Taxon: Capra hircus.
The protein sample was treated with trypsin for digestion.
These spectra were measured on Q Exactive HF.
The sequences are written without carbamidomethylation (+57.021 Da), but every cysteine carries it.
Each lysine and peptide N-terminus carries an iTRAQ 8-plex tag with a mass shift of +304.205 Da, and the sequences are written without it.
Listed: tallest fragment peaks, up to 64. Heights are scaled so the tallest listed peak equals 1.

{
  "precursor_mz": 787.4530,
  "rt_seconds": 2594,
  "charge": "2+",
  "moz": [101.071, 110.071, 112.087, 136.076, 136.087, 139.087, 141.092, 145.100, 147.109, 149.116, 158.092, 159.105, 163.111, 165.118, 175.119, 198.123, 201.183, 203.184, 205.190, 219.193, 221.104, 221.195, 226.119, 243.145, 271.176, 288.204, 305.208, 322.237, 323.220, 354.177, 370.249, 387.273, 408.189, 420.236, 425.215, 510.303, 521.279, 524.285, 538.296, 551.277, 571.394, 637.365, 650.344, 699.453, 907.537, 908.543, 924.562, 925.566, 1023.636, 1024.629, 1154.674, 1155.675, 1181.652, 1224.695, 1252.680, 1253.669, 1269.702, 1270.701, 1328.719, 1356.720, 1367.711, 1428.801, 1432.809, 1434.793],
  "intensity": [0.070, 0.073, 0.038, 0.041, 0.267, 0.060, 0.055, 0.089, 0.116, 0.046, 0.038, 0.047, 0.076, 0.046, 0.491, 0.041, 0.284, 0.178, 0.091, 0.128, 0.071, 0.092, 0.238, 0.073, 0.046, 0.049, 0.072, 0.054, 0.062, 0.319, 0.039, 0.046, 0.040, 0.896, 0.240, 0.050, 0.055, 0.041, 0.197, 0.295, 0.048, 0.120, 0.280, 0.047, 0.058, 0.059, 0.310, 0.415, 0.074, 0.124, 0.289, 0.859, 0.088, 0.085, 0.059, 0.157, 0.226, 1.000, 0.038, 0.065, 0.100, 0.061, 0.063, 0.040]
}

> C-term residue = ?
That is arginine (R).

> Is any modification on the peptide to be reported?
Yes: deamidation on N1.

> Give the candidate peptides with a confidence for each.
1. N(deam)MVPQQALVIR (secure, 99%)

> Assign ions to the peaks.
175.119 is y1 +R, 288.204 is y2 +I, 387.273 is y3 +V, 571.394 is y5 +AL, 699.453 is y6 +Q, 924.562 is y8 +PQ, 1023.636 is y9 +V, 1154.674 is y10 +M, 420.236 is b1 +N(deam), 551.277 is b2 +M, 650.344 is b3 +V, 158.092 is y1-NH3, 271.176 is y2-NH3, 370.249 is y3-NH3, 907.537 is y8-NH3, 1269.702 is b9-NH3, 354.177 is PQQ internal, 425.215 is PQQA internal, 538.296 is PQQAL internal, 637.365 is PQQALV internal, 101.071 is imm Q, 112.087 is imm R-NH3, 908.543 is y8-NH3 iso1

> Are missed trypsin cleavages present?
No.